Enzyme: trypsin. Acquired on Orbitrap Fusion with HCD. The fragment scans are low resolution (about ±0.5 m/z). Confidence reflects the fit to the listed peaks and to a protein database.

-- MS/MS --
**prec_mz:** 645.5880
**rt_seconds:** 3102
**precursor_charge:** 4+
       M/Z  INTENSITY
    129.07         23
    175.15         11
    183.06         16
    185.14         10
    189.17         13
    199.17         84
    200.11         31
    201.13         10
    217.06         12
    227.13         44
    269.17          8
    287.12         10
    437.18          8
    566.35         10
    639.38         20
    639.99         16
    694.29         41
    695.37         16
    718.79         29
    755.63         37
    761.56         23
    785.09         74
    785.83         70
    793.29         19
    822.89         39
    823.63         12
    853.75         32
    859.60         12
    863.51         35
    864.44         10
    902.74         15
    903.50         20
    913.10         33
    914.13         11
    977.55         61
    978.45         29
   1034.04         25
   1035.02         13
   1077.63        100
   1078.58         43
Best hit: ILAQSIEVYQRKEEVVGAEMMR - 99%
Molecular formula: C111H187N31O35S2; Calculated mass: 2578.3247 Da; Precursor error: -0.7 ppm; Cleavages seen: 14 of 21
Identified fragments: {"y1": 175.15, "y3": 437.18, "y4": 566.35, "y6": 694.29, "y7": 793.29, "y11++": 639.99, "y14++": 863.51, "y15++": 913.10, "y16++": 977.55, "y17++": 1034.04, "y18++": 1077.63, "y18+++": 718.79, "y19+++": 761.56, "y20+++": 785.09, "y21+++": 822.89, "b2": 227.13, "a2": 199.17, "b7 or y19-H2O+++": 755.63, "y6 M+1": 695.37}